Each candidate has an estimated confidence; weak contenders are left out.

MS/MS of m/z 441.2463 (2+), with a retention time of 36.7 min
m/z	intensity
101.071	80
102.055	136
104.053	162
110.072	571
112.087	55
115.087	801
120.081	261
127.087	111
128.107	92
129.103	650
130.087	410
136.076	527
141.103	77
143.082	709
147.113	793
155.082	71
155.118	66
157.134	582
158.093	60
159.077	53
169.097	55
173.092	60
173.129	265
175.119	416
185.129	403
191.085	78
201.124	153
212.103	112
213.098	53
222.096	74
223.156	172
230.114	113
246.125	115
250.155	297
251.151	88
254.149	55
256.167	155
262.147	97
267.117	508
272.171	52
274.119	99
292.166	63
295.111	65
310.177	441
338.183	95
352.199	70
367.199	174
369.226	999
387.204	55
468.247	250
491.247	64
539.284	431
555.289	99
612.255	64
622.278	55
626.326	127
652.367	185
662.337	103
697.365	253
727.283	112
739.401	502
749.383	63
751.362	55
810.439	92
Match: ALAAADPPR
Confidence: 99%
PTMs: none
Chemical formula: C38H64N12O12
Calculated monoisotopic mass: 880.4767 Da
Error: +1.6 ppm
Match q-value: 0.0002
Source protein: Signal recognition particle subunit SRP72 (A0A8R2M5E1)
Protein's organism: Bombyx mori
Neutral mass: 880.478 Da
Annotation:
ion	m/z
y1	175.119
y2	272.171
y3	369.226
y5	555.289
y6	626.326
y7	697.365
b2	185.129
b3	256.167
y1-NH3	158.093
y3-NH3	352.199
a2	157.134
imm. R-NH3	112.087

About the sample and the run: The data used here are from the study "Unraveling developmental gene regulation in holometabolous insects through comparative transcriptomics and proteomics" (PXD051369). Biological source: Bombyx mori. Sample conditions: material: whole animal; time: pupa, day 3 post-pupation; stage: pupa. Peptides were produced with trypsin as the protease. MS/MS on Orbitrap Exploris 480, fragmentation by HCD.